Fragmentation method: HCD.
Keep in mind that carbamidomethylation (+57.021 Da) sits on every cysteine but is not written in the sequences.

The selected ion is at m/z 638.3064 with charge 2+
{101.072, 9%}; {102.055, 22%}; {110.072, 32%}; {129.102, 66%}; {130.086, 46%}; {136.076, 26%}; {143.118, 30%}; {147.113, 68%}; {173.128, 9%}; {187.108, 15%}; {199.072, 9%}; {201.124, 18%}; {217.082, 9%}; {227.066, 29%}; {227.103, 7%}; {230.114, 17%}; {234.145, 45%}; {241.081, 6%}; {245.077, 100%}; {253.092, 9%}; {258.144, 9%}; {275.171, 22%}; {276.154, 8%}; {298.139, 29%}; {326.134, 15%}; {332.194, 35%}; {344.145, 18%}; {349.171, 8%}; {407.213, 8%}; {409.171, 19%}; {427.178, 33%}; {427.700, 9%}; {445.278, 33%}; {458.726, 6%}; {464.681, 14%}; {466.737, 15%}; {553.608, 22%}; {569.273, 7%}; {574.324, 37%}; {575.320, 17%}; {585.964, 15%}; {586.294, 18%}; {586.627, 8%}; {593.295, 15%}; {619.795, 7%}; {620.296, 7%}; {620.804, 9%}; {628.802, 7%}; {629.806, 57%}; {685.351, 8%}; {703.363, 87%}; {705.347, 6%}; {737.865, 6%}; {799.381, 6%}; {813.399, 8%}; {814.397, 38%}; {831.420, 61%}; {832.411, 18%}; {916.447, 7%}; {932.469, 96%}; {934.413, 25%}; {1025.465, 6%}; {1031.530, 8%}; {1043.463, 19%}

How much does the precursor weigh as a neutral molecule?
1274.598 Da, i.e. (m/z − 1.00728) × 2.

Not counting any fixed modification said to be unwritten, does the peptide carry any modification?
No.

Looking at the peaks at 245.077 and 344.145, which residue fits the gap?
The residue mass of valine (V) is 99.068, which matches the gap of 99.068.

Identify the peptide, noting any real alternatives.
EDVTQEELGGAK - almost certain

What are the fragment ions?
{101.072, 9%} immonium Q; {102.055, 22%} a1; {110.072, 32%} ?; {129.102, 66%} y1-H2O; {130.086, 46%} y1-NH3; {136.076, 26%} ?; {143.118, 30%} ?; {147.113, 68%} y1; {173.128, 9%} ?; {187.108, 15%} ?; {199.072, 9%} ?; {201.124, 18%} y2-NH3; {217.082, 9%} a2; {227.066, 29%} b2-H2O; {227.103, 7%} ?; {230.114, 17%} TQ internal; {234.145, 45%} ?; {241.081, 6%} ?; {245.077, 100%} b2; {253.092, 9%} ?; {258.144, 9%} y3-NH3; {275.171, 22%} y3; {276.154, 8%} ?; {298.139, 29%} ?; {326.134, 15%} b3-H2O; {332.194, 35%} y4; {344.145, 18%} b3; {349.171, 8%} ?; {407.213, 8%} y8-H2O^2+; {409.171, 19%} ?; {427.178, 33%} b4-H2O; {427.700, 9%} ?; {445.278, 33%} y5; {458.726, 6%} ?; {464.681, 14%} ?; {466.737, 15%} y9^2+; {553.608, 22%} ?; {569.273, 7%} ?; {574.324, 37%} y6; {575.320, 17%} ?; {585.964, 15%} ?; {586.294, 18%} ?; {586.627, 8%} ?; {593.295, 15%} ?; {619.795, 7%} ?; {620.296, 7%} ?; {620.804, 9%} ?; {628.802, 7%} ?; {629.806, 57%} ?; {685.351, 8%} y7-H2O; {703.363, 87%} y7; {705.347, 6%} ?; {737.865, 6%} ?; {799.381, 6%} ?; {813.399, 8%} ?; {814.397, 38%} y8-NH3; {831.420, 61%} y8; {832.411, 18%} ?; {916.447, 7%} ?; {932.469, 96%} y9; {934.413, 25%} ?; {1025.465, 6%} ?; {1031.530, 8%} y10; {1043.463, 19%} ?